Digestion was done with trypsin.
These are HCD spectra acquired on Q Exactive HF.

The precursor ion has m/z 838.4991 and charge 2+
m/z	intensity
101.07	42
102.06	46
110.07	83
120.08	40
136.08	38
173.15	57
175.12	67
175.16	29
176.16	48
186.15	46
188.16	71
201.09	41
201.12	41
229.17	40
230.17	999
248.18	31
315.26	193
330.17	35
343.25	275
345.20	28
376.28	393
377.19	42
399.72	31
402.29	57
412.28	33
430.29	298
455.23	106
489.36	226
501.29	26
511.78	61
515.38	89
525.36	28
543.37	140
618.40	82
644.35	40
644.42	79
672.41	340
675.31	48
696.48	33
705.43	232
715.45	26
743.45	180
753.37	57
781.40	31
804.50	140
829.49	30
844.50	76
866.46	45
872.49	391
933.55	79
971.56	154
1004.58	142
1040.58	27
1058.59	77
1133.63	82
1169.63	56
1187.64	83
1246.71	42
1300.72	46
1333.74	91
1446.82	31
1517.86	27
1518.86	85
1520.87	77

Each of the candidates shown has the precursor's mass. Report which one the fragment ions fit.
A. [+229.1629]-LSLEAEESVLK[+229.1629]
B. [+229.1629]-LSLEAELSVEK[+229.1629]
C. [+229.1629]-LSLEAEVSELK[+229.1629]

Answer: C
Per candidate, the matched b and y ions number 16 for A, 14 for B and 20 for C.

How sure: 99%
Ions assigned: 376.28 = y1, 489.36 = y2, 618.40 = y3, 705.43 = y4, 804.50 = y5, 933.55 = y6, 1004.58 = y7, 1133.63 = y8, 1246.71 = y9, 1333.74 = y10, 343.25 = b1, 430.29 = b2, 543.37 = b3, 672.41 = b4, 743.45 = b5, 872.49 = b6, 971.56 = b7, 1058.59 = b8, 1187.64 = b9, 1300.72 = b10, 412.28 = b2-H2O, 525.36 = b3-H2O, 1040.58 = b8-H2O, 1169.63 = b9-H2O, 315.26 = a1, 402.29 = a2, 515.38 = a3, 644.42 = a4, 715.45 = a5, 844.50 = a6, 829.49 = parent-H2O++, 201.09 = internal-EA, 201.12 = internal-SL, 330.17 = internal-SLE, 102.06 = imm(E), 230.17 = tag ion